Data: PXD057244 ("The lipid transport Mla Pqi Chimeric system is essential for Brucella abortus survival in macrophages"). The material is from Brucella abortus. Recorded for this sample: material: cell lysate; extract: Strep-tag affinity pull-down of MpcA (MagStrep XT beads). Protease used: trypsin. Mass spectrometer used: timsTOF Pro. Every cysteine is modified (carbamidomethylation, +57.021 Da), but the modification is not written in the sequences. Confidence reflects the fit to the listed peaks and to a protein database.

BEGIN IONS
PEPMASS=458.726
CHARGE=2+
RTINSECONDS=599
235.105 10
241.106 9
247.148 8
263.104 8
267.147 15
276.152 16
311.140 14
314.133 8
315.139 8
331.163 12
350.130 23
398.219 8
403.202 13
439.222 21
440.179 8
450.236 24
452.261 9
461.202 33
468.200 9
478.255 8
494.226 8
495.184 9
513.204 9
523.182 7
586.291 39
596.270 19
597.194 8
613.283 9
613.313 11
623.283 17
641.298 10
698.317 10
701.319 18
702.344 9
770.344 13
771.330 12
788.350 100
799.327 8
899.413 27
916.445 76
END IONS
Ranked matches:
- KSDFYEK | firm, 99%
PTMs: none
Monoisotopic mass: 915.4338 Da
Intensity explained: 57%
Bonds covered: 6 of 6
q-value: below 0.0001
Protein match: sn-glycerol-3-phosphate-binding periplasmic protein UgpB (ugpB, Q578E6)
Protein's organism: Brucella abortus
Precursor neutral mass: 915.437 Da
Stretches of unproven order: none
Peak identities:
788.350  y6
916.445  p
586.291  y4
461.202  b4-NH3
439.222  y3
701.319  y5
623.283  b5-H2O
311.140  int. FY
770.344  b6
331.163  b3
771.330  y6-NH3
641.298  b5
513.204  int. SDFY
263.104  int. DF
314.133  b3-NH3